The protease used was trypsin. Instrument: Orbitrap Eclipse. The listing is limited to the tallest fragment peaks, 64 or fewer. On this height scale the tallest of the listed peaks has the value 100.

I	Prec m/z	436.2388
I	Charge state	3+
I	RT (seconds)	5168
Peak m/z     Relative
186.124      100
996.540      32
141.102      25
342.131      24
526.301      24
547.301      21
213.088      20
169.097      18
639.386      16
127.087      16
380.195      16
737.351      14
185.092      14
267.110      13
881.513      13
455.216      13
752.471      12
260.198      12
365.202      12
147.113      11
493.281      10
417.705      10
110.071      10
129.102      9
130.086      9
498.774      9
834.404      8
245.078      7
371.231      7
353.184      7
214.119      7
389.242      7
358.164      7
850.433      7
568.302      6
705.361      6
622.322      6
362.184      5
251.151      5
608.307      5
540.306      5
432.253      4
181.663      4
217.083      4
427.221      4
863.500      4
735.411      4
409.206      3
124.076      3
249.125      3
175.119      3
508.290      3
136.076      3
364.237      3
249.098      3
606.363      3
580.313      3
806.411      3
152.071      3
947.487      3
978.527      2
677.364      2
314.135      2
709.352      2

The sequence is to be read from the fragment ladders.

The neutral mass is 1305.695 Da for the 3+ precursor at m/z 436.2388.

y ladder from the C-terminus, baseline water + proton = 19.018:
y1 147.113: +128.095 = K
y2 260.198: +113.085 = L/I
y3 389.242: +129.044 = E
y4 526.301: +137.059 = H
y5 639.386: +113.085 = L/I
y6 752.471: +113.085 = L/I
y7 881.513: +129.042 = E
y8 996.540: +115.027 = D
Subtracting the last y ion from MH+: 310.16 = an unresolved gap

Result: <gap 310.16>DELLHELK, incomplete where a mass is shown. I and L are not distinguished.

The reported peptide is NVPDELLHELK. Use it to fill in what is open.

- NVP: calculated 310.164, observed 310.16
Total: 1305.693 Da calculated, 1305.695 Da from the precursor.

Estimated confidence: 99%
Matched peaks:
mz,ion
186.124,a2
996.540,y8
342.131,internal PDE
526.301,y4
547.301,y9²⁺
213.088,internal PD
639.386,y5
380.195,internal LHE
185.092,internal PD-CO
267.110,internal HE
881.513,y7
455.216,internal PDEL
752.471,y6
260.198,y2
365.202,y9³⁺
147.113,y1
493.281,internal ELLH
110.071,imm(H)
129.102,y1-H2O
130.086,y1-NH3
498.774,y8²⁺
245.078,internal DE
371.231,y3-H2O
214.119,b2
389.242,y3
358.164,internal DEL
568.302,internal PDELL
705.361,internal PDELLH
362.184,internal LHE-H2O
251.151,internal LH
432.253,y7-H2O²⁺
217.083,internal DE-CO
863.500,y7-H2O
508.290,y4-H2O
364.237,internal LLH
249.098,internal HE-H2O
978.527,y8-H2O